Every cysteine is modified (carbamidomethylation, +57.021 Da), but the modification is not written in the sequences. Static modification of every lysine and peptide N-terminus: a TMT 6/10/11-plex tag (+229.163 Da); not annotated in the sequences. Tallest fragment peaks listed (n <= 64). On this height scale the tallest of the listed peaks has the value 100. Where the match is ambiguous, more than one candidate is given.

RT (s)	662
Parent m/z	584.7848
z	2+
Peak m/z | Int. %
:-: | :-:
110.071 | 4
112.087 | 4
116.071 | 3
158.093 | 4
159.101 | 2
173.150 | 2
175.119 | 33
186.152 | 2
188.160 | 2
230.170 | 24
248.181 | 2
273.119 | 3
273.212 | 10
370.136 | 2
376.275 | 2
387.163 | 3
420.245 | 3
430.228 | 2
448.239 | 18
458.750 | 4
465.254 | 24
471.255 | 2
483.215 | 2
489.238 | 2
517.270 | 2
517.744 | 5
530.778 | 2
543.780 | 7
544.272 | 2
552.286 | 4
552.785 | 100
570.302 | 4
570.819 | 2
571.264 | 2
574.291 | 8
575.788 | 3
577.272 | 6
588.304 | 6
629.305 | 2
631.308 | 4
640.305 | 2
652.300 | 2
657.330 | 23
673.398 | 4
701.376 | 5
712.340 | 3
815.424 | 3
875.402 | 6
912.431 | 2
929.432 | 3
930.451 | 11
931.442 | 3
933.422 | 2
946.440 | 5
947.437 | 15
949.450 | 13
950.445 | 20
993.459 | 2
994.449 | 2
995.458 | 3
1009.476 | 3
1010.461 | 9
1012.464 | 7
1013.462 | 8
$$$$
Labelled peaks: 175.119 y1; 517.270 y4; 574.291 y5; 448.239 b1; 652.300 b3; 994.449 b6; 158.093 y1-NH3; 273.119 y2-NH3; 387.163 y3-NH3; 657.330 y6-CH4SO; 577.272 b2-H2O; 815.424 b5-CH4SO; 930.451 b6-CH4SO; 420.245 a1; 552.785 parent-CH4SO²⁺; 575.788 parent-H2O²⁺; 112.087 imm R-NH3; 230.170 intact tag
Rank 1: W[Dioxidation]M[Oxidation]GLNDR
Certainty: 90%
Not ruled out: none in contention
Monoisotopic mass: 1167.5545 Da
Precursor mass error: +0.4 ppm
Share of listed intensity explained: 53%
Bonds covered: 4 of 6
Protein match: Gamma-crystallin S (CRYGS, P22914)
Species: Homo sapiens
Neutral mass: 1167.555 Da
Order not shown by the fragments: L4-D6

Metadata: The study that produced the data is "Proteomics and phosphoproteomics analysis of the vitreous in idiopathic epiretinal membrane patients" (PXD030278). The sample material stems from Homo sapiens. The study characterizes the vitreous proteome and phosphoproteome of patients with idiopathic epiretinal membrane, compared with patients with idiopathic macular hole as controls, to find fibrosis-related biomarkers and therapeutic targets. Samples were TMT-labelled and pooled, with parallel reaction monitoring used for verification. Conditions of this sample: material: vitreous humor. Protease: trypsin. The peptide ions were fragmented by HCD; the mass spectrometer was Orbitrap Exploris 480.